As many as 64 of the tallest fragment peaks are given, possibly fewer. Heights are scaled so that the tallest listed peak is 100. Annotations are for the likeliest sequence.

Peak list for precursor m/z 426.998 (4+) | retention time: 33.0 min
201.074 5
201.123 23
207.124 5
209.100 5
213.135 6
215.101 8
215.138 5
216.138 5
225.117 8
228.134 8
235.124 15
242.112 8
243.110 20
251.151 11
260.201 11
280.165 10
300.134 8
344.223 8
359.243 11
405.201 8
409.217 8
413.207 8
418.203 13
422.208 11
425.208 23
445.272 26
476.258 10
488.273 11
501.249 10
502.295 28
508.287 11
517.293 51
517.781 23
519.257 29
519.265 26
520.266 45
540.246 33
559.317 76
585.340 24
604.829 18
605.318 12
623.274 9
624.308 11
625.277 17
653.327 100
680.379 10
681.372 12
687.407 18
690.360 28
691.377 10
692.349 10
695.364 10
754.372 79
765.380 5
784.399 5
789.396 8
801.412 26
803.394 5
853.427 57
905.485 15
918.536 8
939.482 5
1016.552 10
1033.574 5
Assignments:
mz,ion
260.201,y2
445.272,y4
502.295,y5
559.317,y6
280.165,y6++
681.372,y13++
216.138,b2
344.223,b3
918.536,b8
1033.574,b9
517.293,b9++
1016.552,b9-NH3
508.287,b9-H2O++
228.134,IGG internal
476.258,PHIQ internal
Assignment: KSKPHIQVDIGGGQLK (confident, 99%)
Mods: none
Chemical formula: C75H129N23O22
Calculated monoisotopic mass: 1703.9683 Da
Matched intensity: 24%
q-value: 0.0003

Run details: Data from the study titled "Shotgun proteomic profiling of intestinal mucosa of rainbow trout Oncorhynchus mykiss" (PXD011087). The sample was obtained from Oncorhynchus mykiss. The sample: material: posterior intestinal mucosa; treatment: Yersinia ruckeri biotype 2 (A7959-11) bath exposure; time: 3 days post exposure; extract: FASP tryptic digest. The proteins were cleaved with trypsin. Mass spectrometer: TripleTOF 5600.